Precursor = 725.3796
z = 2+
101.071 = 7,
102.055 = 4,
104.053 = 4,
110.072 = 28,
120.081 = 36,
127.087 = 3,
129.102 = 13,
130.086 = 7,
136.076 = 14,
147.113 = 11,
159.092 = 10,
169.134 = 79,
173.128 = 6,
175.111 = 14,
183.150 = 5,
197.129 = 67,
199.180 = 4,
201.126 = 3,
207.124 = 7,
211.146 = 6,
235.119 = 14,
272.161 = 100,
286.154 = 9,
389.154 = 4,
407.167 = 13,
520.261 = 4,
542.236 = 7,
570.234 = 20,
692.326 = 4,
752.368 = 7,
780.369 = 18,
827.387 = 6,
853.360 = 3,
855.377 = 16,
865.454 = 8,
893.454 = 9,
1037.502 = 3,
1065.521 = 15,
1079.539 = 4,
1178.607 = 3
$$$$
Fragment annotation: y2 (175.111); y3 (272.161); b2 (286.154); b4 (520.261); b6 (692.326); b7 (855.377); b9 (1065.521); b10 (1178.607); a7 (827.387); int. PHGD (407.167); int. PHGDY (570.234); imm(H) (110.072); imm(Y) (136.076); imm(W) (159.092)
Possible peptides:
1. VWPHGDYPLIPVG (very high)
Elemental formula: C71H100N16O17
Calculated mass: 1448.7452 Da
Measured neutral mass: 1448.745 Da
Specificity: one end was not made by the enzyme

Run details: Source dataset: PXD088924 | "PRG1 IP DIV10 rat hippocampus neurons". The sample was sourced from Rattus norvegicus. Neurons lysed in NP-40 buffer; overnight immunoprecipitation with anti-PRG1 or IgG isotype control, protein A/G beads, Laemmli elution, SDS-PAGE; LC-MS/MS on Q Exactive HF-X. Conditions of this sample: material: primary hippocampal neurons, immunoprecipitate; time: 10 days in vitro. Peptides were produced with trypsin as the protease. The mass spectrometer used for acquisition was Q Exactive HF-X. Fragments with a clear isotope pattern were recalculated as singly charged ions.